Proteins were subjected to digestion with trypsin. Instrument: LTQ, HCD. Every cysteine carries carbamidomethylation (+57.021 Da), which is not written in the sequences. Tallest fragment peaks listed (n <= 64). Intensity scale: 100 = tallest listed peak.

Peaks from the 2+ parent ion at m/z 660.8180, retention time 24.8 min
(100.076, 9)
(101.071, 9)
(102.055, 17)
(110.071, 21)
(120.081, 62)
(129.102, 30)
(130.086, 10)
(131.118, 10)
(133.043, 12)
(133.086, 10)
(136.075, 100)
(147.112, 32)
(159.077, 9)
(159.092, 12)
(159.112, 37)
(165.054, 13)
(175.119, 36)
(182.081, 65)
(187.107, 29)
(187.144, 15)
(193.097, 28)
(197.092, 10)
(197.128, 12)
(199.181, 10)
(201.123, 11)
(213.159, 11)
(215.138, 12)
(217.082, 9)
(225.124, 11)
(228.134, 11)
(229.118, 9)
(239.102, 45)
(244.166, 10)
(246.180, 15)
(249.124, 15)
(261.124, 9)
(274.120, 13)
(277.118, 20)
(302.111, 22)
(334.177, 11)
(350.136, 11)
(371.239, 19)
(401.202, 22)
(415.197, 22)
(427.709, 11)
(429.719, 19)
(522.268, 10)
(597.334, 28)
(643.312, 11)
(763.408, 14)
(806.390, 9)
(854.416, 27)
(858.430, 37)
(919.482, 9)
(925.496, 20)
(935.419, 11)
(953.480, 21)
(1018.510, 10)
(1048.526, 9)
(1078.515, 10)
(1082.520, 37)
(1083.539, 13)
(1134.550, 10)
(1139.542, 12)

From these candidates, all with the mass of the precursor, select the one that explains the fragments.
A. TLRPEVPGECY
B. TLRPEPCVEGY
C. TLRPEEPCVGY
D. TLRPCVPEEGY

Answer: B (TLRPEPCVEGY). For the b and y ions, the match counts are 5 for A, 10 for B, 7 for C and 7 for D.

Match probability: 99%
Marked peaks:
mz,ion
182.08,y1
239.10,y2
215.14,b2
371.24,b3
597.33,b5
854.42,b7
427.71,b7²⁺
953.48,b8
1082.52,b9
1139.54,b10
350.14,y3-H2O
197.13,b2-H2O
187.14,a2
102.06,Imm-E
133.04,Imm-C(cam)
136.08,Imm-Y